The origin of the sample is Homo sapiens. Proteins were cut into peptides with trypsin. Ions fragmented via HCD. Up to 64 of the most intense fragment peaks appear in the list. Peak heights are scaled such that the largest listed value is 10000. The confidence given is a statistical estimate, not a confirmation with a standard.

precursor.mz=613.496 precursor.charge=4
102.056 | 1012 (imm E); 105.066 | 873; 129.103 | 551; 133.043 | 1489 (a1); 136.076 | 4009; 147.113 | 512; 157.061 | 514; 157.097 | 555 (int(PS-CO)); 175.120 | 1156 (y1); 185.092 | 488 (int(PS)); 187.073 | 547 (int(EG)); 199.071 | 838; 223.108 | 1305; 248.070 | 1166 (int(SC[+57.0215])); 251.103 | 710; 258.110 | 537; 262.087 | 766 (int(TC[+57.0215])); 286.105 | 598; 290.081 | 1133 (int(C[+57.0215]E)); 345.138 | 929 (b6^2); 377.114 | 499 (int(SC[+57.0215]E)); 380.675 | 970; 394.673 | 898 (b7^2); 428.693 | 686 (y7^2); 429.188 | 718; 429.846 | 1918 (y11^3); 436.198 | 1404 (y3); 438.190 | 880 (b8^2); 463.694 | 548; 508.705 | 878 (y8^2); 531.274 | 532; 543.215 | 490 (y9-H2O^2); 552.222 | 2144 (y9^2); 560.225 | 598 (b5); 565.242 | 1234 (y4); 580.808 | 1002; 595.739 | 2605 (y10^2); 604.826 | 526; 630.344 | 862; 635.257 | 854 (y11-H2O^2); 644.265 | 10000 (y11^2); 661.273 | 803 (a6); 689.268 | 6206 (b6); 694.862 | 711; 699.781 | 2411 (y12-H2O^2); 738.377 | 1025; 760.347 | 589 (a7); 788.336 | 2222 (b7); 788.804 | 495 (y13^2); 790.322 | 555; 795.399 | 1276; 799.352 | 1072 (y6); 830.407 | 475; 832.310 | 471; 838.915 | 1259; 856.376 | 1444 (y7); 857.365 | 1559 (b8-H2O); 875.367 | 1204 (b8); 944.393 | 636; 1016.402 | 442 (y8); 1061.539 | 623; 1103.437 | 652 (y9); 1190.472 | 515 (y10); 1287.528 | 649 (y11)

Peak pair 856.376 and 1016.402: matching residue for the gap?
Observed 160.026, residue mass 160.031, matched to cysteine (C) with carbamidomethylation.

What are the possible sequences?
C[+57.0215]REGGEVSC[+57.0215]EPSSC[+57.0215]GPHETC[+57.0215]R [99%]